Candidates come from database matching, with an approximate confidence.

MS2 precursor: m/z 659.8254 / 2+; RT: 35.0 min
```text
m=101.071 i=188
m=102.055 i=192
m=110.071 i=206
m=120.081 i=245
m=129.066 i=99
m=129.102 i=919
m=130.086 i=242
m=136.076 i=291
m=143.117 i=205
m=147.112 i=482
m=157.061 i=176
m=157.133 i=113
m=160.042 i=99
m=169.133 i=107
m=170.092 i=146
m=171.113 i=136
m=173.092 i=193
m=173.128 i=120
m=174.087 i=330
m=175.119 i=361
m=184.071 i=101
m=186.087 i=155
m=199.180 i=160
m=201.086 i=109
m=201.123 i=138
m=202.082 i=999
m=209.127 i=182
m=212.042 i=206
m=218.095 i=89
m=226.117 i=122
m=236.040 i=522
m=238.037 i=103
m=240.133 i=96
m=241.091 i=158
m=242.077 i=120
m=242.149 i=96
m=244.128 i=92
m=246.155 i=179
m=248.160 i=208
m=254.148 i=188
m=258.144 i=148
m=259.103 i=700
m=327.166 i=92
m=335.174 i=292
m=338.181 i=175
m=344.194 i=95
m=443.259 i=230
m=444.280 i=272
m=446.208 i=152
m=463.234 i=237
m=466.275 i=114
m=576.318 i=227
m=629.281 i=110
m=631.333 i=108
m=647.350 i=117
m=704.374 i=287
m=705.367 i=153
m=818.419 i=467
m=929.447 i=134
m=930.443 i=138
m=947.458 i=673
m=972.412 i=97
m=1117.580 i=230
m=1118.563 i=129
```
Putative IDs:
- NSGIENGALQGMK - 99%
Precursor mass error: +1.2 ppm
Explained intensity: 57%
Cleavages seen: 10 of 12
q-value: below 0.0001
Species: Rattus norvegicus
Matched peaks:
b2 202.082
y1-H2O 129.102
b3 259.103
y9 947.458
y1 147.112
y8 818.419
a2 174.087
y3 335.174
y7 704.374
y1-NH3 130.086
y4 463.234
y5 576.318
int. GI-CO 143.117
immonium E 102.055
immonium Q 101.071
b3-H2O 241.091
int. QG 186.087
y4-NH3 446.208
int. SGI 258.144
y9-H2O iso1 930.443
int. GI 171.113
y9-H2O 929.447
b3-NH3 242.077
y6 647.350
b2-H2O 184.071
int. GA 129.066
int. LQ 242.149
int. SGI-H2O 240.133

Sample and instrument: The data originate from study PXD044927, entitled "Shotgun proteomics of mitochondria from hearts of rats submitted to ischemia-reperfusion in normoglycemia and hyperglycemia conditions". Source organism: Rattus norvegicus. Sample details: material: cardiac mitochondria; treatment: ex vivo ischemia-reperfusion; medium: hyperglycemic Krebs-Henseleit buffer. Proteins were digested with trypsin. The spectra were recorded on Q Exactive HF.